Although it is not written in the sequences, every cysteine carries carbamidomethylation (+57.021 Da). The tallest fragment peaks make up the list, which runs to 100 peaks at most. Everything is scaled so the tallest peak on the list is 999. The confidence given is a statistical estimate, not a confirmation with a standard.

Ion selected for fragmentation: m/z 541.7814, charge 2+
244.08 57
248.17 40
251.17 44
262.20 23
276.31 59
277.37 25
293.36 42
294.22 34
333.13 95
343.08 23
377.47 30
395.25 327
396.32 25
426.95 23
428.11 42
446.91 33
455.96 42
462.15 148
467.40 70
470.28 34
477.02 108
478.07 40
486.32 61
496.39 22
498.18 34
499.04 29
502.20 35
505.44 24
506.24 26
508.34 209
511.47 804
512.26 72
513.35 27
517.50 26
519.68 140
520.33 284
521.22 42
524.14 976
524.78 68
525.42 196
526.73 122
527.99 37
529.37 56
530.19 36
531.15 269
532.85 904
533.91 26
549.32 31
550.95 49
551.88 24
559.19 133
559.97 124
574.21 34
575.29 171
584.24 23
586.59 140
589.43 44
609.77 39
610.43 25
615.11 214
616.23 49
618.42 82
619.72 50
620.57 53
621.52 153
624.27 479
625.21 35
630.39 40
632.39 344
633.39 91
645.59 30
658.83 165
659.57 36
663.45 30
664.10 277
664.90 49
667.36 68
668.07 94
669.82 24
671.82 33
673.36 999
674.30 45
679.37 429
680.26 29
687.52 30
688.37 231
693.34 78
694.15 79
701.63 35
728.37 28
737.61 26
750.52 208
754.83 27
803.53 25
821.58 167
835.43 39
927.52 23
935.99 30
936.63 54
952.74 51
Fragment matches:
- y2 +TK, 248.17
- y3 +F, 395.25
- y4 +I, 508.34
- y5 +I, 621.52
- y6 +E, 750.52
- y7 +A, 821.58
- y8(2+) +M, 477.02
- b2 +(+43.01)-SM, 262.20
- b3 +A, 333.13
- b4 +E, 462.15
- b5 +I, 575.29
- b6 +I, 688.37
- b7 +F, 835.43
- y7-H2O, 803.53
- b2-H2O, 244.08
- precursor-H2O(2+), 532.85
- y3+i, 396.32
ID: (+43.01)-SMAEIIFTK
Certainty: 0.90
Other candidates: none found
PTMs: carbamylation on the N-terminus; Chemical formula: C48H79N11O15S; Calculated mass: 1081.5478 Da; Precursor error: +0.4 ppm; Bond coverage: 7 of 8; Protein: Cysteine desulfurase SufS (sufS, O32164); Taxon: Bacillus subtilis; Precursor neutral mass: 1081.548 Da

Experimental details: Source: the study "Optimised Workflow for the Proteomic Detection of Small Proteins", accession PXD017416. Sample organism: Bacillus subtilis subsp. subtilis str. 168. Experimental condition: strain: 168 trp+; material: cells; extract: Lys-C digest; method: LTQ Orbitrap Elite, CID. Note that fragmentation was by CID. Low-resolution MS/MS; allow 0.5 m/z on fragment masses.